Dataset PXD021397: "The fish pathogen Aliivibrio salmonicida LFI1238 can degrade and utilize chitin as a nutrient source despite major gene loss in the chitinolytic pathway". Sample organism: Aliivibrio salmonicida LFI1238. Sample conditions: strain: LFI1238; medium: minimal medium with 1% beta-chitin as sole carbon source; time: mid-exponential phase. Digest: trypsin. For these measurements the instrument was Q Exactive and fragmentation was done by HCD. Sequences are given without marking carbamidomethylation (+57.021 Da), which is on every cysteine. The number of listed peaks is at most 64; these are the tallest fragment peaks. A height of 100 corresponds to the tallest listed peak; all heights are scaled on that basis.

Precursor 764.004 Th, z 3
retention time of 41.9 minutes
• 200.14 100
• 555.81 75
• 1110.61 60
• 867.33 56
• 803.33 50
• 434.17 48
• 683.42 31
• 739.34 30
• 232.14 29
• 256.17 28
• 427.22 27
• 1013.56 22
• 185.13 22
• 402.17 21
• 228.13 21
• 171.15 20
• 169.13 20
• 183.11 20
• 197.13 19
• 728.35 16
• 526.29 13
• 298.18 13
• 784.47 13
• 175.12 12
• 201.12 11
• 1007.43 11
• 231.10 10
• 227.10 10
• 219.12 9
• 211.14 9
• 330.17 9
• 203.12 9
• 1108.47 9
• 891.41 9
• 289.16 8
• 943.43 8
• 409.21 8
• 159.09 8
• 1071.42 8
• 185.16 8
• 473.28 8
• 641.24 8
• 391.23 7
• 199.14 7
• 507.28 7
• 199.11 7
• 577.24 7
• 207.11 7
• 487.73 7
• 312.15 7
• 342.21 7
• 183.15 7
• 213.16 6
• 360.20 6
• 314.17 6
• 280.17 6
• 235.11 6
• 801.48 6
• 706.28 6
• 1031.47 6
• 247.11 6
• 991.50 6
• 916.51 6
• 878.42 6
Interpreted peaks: y1 +R 175.12, y2 +G 232.14, y5 +M[Oxidation]M[Oxidation]D 641.24, y7 +PE 867.33, y7++ 434.17, y9 +GF 1071.42, b2 +NI 228.13, y5-CH4SO 577.24, y6-CH4SO 706.28, y7-CH4SO 803.33, y7-CH4SO++ 402.17, y9-CH4SO 1007.43, y10-CH4SO 1108.47, a2 200.14, internal PVT-H2O 280.17, internal PVT 298.18, internal VTE-H2O 312.15, internal VTE 330.17, internal PVTE 427.22, internal PVTEV 526.29
Shortlist:
#1 NIPVTEVSDYTGFPEM[Oxidation]M[Oxidation]DGR - strong, 90%
Modified residues: oxidation on M16 and oxidation on M17
Formula: C97H148N24O36S2
Theoretical neutral mass: 2288.9929 Da
Matched intensity: 43%
Bonds covered: 6 of 19
Protein's organism: Aliivibrio salmonicida
Observed mass: 2288.990 Da
Probable co-eluting peptide: FRM[Oxidation]EQLGLSDSDLTPILGQR, charge 3, m/z 764.73; its peaks: y3 360.20, y4 473.28, y6 683.42, y7 784.47, b7 878.42, b8 991.50